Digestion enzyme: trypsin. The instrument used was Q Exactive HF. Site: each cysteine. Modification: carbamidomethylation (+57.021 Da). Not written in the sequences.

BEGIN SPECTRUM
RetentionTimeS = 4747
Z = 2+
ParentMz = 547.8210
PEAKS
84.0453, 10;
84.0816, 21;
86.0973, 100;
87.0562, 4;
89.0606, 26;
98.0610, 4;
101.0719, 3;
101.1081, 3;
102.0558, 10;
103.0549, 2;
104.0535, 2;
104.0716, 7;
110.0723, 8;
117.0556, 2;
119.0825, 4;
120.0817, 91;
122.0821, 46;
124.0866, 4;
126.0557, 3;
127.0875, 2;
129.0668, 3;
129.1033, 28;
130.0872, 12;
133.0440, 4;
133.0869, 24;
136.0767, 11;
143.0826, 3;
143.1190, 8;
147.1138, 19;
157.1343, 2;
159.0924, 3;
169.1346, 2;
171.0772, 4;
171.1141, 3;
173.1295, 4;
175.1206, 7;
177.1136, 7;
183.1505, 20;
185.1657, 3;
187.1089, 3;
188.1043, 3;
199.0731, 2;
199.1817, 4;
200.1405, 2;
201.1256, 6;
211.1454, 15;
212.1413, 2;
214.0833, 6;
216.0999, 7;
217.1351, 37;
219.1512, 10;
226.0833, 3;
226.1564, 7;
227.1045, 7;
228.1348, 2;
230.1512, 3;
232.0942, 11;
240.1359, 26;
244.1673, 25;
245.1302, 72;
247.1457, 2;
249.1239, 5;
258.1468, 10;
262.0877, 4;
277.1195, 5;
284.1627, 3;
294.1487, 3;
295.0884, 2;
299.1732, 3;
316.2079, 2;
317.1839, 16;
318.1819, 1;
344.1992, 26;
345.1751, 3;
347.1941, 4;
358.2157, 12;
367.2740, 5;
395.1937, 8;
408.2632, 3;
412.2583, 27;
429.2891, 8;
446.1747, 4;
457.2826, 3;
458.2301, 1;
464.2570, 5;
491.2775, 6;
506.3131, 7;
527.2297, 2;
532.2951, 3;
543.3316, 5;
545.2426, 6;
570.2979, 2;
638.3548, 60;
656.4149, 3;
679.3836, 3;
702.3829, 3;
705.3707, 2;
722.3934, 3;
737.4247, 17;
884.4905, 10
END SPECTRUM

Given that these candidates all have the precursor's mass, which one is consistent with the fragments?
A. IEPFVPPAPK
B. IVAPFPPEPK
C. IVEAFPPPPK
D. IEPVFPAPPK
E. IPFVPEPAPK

Option E. How many b and y ions match? 4 for A, 4 for B, 3 for C, 4 for D and 10 for E.

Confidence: 99%
Interpreted peaks: 84.05: immonium E-H2O, 84.08: immonium K-NH3, 86.10: immonium L/I, 101.11: immonium K, 102.06: immonium E, 120.08: immonium F, 129.10: y1-H2O, 130.09: y1-NH3, 147.11: y1, 183.15: a2, 211.15: b2, 226.16: y2-H2O, 244.17: y2, 344.20: internal-PFV, 358.22: b3, 395.19: internal-PEPA, 412.26: y4, 429.29: a4, 457.28: b4, 491.28: y9++, 570.30: internal-PFVPE, 638.35: y6, 737.42: y7, 884.49: y8